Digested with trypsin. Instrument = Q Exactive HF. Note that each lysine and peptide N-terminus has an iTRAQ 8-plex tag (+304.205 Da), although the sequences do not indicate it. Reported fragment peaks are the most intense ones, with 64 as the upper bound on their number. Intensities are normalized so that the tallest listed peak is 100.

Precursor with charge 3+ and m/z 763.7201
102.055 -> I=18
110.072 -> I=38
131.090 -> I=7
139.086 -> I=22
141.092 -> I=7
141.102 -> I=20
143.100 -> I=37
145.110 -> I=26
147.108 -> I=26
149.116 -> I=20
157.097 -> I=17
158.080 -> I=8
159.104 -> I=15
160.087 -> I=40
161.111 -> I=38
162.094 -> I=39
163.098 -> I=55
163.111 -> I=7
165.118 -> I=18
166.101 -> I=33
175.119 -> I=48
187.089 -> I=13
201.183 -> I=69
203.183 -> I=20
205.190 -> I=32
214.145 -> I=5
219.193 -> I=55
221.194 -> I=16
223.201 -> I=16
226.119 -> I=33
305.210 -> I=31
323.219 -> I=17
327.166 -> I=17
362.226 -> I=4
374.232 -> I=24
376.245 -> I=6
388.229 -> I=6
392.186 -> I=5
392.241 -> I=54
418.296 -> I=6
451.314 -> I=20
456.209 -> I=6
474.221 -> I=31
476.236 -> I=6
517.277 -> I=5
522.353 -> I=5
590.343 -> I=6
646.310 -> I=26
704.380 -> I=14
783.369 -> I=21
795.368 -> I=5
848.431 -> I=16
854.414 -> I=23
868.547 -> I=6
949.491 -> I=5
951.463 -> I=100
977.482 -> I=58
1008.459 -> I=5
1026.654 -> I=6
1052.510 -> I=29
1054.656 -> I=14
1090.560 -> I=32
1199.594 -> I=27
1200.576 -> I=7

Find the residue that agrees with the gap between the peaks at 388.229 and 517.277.
Gap 129.048: glutamate (E), residue mass 129.043.

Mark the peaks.
y1 +R at 175.12, y3 +NV at 388.23, y4 +E at 517.28, y5 +E at 646.31, y6 +H at 783.37, y6++ at 392.19, y7 +A at 854.41, y8 +P at 951.46, y8++ at 476.24, y9 +T at 1052.51, y10 +F at 1199.59, b1 +S at 392.24, b3 +PT at 590.34, b4 +N at 704.38, b6 +SG at 848.43, b7 +E at 977.48, b8 +L at 1090.56, a7 at 949.49, imm(E) at 102.06, imm(H) at 110.07, cleaved tag at 305.21

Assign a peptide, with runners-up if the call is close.
SPTNSGELFTPAHEENVR
Confidence: very strong, 99%

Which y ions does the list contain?
y1, y3, y4, y5, y6, y7, y8, y9 and y10.

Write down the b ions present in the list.
b1, b3, b4, b6, b7 and b8.

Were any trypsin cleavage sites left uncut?
No missed sites.

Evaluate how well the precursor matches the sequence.
Against the calculated m/z of 763.7186, the error is +2.0 ppm.